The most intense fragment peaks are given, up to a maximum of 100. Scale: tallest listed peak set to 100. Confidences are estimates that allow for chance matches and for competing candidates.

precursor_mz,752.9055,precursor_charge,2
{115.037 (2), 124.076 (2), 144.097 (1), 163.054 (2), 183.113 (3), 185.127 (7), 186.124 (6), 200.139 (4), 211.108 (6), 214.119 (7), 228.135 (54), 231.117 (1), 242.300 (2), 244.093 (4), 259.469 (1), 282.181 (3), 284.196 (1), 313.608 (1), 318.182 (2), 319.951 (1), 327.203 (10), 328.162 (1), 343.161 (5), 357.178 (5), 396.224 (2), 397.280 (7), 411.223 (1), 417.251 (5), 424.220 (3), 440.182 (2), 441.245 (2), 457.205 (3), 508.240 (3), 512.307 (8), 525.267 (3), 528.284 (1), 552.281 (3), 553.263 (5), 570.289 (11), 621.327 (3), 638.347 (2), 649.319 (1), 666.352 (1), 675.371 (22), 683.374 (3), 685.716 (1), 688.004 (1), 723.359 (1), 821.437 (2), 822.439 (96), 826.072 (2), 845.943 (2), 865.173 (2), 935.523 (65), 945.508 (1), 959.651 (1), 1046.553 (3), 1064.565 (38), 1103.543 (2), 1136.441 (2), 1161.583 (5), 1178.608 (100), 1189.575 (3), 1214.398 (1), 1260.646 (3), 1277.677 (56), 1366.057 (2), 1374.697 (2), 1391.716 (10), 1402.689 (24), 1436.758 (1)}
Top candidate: INVNEIFYDLVR[+10.0083]
ID confidence: 0.99
PTMs: a heavy SILAC label on R12; Calculated mass: 1503.7961 Da; Matched intensity: 85%; Bonds covered: 11 of 11; Neutral mass: 1503.796 Da; Residues whose order the peaks leave open: none
Fragment ions: y1 (185.13) | int(NV-CO) (186.12) | a2 (200.14) | b2-NH3 (211.11) | int(NV) (214.12) | b2 (228.14) | int(NE) (244.09) | y2 (284.20) | b3 (327.20) | int(NVN) (328.16) | int(VNE) (343.16) | int(NEI) (357.18) | y3 (397.28) | b4-NH3 (424.22) | b4 (441.25) | int(NVNE) (457.21) | y4 (512.31) | b5-H2O (552.28) | b5-NH3 (553.26) | b5 (570.29) | b6-NH3 (666.35) | y5 (675.37) | b6 (683.37) | y6 (822.44) | y7 (935.52) | y8-H2O (1046.55) | y8 (1064.57) | y9-NH3 (1161.58) | y9 (1178.61) | y10-NH3 (1260.65) | y10 (1277.68) | y11-NH3 (1374.70) | y11 (1391.72)

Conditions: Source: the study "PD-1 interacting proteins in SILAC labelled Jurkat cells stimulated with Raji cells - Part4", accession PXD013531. Taxon: Homo sapiens. The study identifies proteins that interact with PD-1 in Jurkat T cells expressing Twin-Strep-tagged PD-1 after contact with SILAC heavy-labelled Raji B cells, expressing or lacking PD-L1, that present the superantigen SEE. Cells were analysed before stimulation and after 2 min of stimulation, in three independent replicates. The sample: strain: Jurkat T cells with heavy-labelled Raji B cells; material: PD-1-OST affinity-purified complexes from cell lysate; extract: Strep-Tactin affinity purification. Cleaved with trypsin. Instrument = Orbitrap Fusion Lumos. Charge deconvolution was applied to those fragments whose charge was readable.